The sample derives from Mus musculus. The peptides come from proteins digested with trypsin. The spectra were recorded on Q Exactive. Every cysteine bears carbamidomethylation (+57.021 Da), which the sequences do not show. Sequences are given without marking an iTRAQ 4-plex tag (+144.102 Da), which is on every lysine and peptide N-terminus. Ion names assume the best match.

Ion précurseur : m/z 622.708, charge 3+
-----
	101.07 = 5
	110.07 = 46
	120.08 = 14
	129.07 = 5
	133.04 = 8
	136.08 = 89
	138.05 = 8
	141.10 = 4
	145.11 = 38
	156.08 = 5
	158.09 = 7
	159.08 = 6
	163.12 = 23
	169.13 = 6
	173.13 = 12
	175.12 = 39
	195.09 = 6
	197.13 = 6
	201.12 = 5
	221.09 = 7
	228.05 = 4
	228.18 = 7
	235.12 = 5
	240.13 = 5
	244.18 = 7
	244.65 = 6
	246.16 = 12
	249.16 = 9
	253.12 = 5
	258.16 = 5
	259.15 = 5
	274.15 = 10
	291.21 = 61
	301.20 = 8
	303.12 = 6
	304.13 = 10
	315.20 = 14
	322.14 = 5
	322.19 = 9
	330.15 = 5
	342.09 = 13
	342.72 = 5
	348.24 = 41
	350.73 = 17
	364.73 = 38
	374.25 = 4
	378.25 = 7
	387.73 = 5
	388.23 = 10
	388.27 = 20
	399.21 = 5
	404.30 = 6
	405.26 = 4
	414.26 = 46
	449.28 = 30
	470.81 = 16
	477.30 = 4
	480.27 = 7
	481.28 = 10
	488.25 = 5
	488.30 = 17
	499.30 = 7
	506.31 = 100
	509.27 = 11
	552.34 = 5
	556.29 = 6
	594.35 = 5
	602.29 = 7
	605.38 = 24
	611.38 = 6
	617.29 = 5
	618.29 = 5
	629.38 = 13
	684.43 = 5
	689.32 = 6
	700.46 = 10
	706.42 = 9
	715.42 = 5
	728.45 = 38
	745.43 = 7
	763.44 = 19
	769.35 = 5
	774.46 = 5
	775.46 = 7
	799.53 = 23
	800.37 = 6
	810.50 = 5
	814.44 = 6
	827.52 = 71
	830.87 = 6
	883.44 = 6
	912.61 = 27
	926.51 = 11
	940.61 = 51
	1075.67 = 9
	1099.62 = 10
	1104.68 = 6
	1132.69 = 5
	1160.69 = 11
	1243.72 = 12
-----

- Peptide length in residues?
  Peptide length = 15 residues.

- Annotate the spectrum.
  - immonium Q, 101.07
- immonium Y, 136.08
- intact tag, 145.11
- GT internal, 159.08
- TV-CO internal, 173.13
- TV internal, 201.12
- YG internal, 221.09
- y4-H2O++, 244.65
- y1, 291.21
- YGT-H2O internal, 304.13
- b4++, 315.20
- YGT internal, 322.14
- y2, 348.24
- b5++, 364.73
- b6-H2O++, 405.26
- b6++, 414.26
- y3, 449.28
- b7++, 470.81
- y4-H2O, 488.30
- y4, 506.31
- b8++, 552.34
- y5, 605.38
- b4-H2O, 611.38
- b4, 629.38
- a5, 700.46
- y6, 706.42
- b5, 728.45
- y7-H2O, 745.43
- y7, 763.44
- a6, 799.53
- b6-NH3, 810.50
- b6, 827.52
- a7, 912.61
- y8, 926.51
- b7, 940.61
- a9, 1132.69
- b9, 1160.69
- b10-H2O, 1243.72

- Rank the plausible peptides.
  RVQTVVLYGTVGTGK
Probability correct: 99%

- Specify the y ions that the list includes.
  y1, y2, y3, y4, y5, y6, y7 and y8.

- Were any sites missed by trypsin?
  The number of missed sites is 1: after R1.

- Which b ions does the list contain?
  b4, b5, b6, b7, b8 and b9.